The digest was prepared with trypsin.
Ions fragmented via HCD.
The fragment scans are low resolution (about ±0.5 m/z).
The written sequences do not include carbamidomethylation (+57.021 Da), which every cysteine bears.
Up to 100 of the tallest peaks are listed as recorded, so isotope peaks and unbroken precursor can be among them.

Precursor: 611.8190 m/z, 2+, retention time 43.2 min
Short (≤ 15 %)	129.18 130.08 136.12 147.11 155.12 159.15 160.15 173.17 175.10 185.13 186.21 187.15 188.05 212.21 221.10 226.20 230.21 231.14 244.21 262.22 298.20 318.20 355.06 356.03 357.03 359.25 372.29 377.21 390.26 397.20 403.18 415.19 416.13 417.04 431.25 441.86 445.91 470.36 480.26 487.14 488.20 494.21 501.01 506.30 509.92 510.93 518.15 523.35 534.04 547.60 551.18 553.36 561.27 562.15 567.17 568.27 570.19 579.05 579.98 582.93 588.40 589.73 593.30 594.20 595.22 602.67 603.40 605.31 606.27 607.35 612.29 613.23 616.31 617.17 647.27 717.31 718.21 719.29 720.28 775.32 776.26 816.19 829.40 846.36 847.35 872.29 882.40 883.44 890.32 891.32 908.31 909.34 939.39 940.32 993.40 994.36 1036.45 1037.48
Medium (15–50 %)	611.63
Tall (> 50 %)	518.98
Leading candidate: SVPGYLSEKDK
How sure: almost certain
Mods: none; Chemical formula: C54H87N13O19; Theoretical neutral mass: 1221.6241 Da; Share of listed intensity explained: 62%; Cleavages seen: 5 of 10; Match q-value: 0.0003; Stretches of unproven order: S1-V2, S7-K11
Peak assignments: 129.18 [y1-H2O], 159.15 [a2], 187.15 [b2], 509.92 [y9-H2O²⁺], 518.98 [y9²⁺], 606.27 [y5], 607.35 [y5+i], 719.29 [y6], 720.28 [y6+i], 882.40 [y7], 883.44 [y7+i], 939.39 [y8], 940.32 [y8+i], 1036.45 [y9], 1037.48 [y9+i]